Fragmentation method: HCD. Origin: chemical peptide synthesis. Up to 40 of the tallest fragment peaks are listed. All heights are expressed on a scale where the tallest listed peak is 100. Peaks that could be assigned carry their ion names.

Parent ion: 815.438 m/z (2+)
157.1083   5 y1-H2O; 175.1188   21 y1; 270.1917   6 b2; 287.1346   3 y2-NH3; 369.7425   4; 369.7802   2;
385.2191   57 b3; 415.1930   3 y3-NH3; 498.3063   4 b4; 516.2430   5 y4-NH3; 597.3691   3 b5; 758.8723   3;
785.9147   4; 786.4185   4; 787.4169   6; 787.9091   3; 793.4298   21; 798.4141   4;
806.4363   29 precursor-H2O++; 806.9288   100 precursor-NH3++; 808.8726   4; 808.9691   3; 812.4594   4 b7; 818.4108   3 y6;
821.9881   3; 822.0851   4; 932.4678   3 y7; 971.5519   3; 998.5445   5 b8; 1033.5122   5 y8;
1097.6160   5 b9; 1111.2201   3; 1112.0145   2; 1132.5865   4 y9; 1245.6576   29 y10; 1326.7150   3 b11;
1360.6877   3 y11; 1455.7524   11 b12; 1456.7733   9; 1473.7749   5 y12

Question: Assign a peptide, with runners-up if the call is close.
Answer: RLDLVTNWVTQER, 0.99

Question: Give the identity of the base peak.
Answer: Peak m/z 806.9288 -> precursor-NH3++: the whole peptide after loss of ammonia.

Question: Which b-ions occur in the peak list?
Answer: b2, b3, b4, b5, b7, b8, b9, b11 and b12.

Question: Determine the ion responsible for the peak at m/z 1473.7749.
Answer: That's y12 at m/z 1473.7749, in other words the last 12 residues (LDLVTNWVTQER), charge 1+.

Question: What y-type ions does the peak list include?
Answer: y1, y6, y7, y8, y9, y10, y11 and y12.